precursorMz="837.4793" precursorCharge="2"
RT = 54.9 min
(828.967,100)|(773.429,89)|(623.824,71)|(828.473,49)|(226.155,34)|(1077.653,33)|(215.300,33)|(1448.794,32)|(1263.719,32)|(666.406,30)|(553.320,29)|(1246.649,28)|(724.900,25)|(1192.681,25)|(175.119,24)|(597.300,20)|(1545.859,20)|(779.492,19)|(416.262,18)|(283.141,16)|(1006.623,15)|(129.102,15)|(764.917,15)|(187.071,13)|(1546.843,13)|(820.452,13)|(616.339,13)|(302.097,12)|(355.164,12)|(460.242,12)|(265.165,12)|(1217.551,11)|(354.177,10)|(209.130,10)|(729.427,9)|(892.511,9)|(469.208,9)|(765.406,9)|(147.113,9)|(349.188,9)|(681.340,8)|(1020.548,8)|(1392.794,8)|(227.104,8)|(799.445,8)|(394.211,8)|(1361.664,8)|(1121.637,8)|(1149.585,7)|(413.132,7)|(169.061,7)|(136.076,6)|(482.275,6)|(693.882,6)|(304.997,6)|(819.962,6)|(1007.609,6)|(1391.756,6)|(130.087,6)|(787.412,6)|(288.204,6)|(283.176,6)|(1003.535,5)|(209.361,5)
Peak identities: 175.119 -> y1; 288.204 -> y2; 416.262 -> y3; 553.320 -> y4; 666.406 -> y5; 779.492 -> y6; 1006.623 -> y8; 1077.653 -> y9; 1192.681 -> y10; 1263.719 -> y11; 1391.756 -> y12; 1448.794 -> y13; 724.900 -> y13²⁺; 1545.859 -> y14; 773.429 -> y14²⁺; 226.155 -> b2; 283.176 -> b3; 482.275 -> b5; 597.300 -> b6; 1121.637 -> b11; 693.882 -> b13²⁺; 764.917 -> y14-NH3²⁺; 209.130 -> b2-NH3; 265.165 -> b3-H2O; 394.211 -> b4-NH3; 828.473 -> prec-H2O²⁺; 828.967 -> prec-NH3²⁺; 187.071 -> internal AD; 283.141 -> internal PGQ; 354.177 -> internal PGQA; 469.208 -> internal PGQAD
Best candidate: KPGQADANLILHQLR
Confidence in the match: 0.99
Modified residues: none
Monoisotopic mass: 1672.9373 Da
Precursor error: +4.0 ppm
Explained intensity: 65%
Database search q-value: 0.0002
Residues the ladder does not order: N8-L9

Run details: Digested with trypsin. The peptide ions were fragmented by HCD; the mass spectrometer was Q Exactive HF-X.